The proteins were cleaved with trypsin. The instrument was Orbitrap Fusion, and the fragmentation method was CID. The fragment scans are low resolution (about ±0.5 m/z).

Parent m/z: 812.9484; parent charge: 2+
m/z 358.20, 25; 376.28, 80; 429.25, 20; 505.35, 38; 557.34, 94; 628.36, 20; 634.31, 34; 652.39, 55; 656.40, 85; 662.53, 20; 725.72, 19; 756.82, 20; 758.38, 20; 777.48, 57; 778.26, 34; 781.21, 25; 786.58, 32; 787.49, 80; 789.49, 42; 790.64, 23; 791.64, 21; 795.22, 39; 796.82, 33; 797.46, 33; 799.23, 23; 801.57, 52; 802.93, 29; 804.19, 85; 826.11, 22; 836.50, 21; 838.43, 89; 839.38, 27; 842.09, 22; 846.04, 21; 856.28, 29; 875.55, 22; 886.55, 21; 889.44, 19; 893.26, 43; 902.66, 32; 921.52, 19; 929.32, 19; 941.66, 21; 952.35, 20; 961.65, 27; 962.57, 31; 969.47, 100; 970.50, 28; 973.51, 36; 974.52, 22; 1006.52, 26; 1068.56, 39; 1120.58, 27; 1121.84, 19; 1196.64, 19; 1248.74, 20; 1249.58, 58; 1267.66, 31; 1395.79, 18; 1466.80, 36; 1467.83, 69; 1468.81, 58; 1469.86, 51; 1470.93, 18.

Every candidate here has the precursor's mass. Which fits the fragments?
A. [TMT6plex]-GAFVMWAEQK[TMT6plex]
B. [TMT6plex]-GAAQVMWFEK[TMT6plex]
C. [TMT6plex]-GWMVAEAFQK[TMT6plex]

The answer is B. Number of matched b and y ions: 9 for A, 17 for B and 4 for C.

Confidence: 0.99
Interpreted peaks: b(2) (358.20) | y(1) (376.28) | b(3) (429.25) | y(2) (505.35) | b(4) (557.34) | a(5) (628.36) | y(8)++ (634.31) | y(3) (652.39) | b(5) (656.40) | b(6) (787.49) | p-H2O++ (804.19) | y(4) (838.43) | y(4) M+1 (839.38) | y(5) (969.47) | y(5) M+1 (970.50) | b(7) (973.51) | b(7) M+1 (974.52) | y(6) (1068.56) | b(8) (1120.58) | y(7) (1196.64) | b(9) (1249.58) | y(8) (1267.66)